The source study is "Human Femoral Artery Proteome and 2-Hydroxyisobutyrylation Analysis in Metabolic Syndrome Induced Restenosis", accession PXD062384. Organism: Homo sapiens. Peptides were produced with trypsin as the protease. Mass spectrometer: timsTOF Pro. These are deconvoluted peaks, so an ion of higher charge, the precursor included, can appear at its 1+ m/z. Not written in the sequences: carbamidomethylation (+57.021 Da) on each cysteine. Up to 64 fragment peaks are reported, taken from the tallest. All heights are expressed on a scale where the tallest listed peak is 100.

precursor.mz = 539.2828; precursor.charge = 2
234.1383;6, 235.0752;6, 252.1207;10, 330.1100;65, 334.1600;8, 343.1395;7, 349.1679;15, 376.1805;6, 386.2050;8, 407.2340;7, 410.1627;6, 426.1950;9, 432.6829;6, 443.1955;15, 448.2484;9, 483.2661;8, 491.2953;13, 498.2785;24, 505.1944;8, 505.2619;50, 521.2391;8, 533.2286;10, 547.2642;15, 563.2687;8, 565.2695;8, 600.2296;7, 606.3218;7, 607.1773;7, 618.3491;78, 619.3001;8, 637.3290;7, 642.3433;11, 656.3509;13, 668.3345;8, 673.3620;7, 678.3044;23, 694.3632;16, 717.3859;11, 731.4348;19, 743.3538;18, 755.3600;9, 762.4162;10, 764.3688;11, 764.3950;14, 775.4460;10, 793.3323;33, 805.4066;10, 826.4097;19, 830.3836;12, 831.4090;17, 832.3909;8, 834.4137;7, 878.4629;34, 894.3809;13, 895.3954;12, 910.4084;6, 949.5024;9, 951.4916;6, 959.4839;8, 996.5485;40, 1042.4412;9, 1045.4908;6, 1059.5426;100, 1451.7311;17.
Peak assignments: y(3) (349.1679), y(4) (448.2484), y(5) (505.2619), y(6) (618.3491), y(7) (731.4348), y(8) (878.4629), y(9) (949.5024), b(3)-NH3 (330.1100), b(4)-NH3 (443.1955), b(8)-H2O (826.4097)
Putative peptide: QAM(+15.99)ILGVDSK, 99%
Elemental formula: C45H80N12O16S
Calculated monoisotopic mass: 1076.5536 Da
Precursor mass error: -2.4 ppm
Share of listed intensity explained: 32%
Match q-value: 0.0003
Neutral mass: 1076.551 Da
Order not shown by the fragments: D8-K10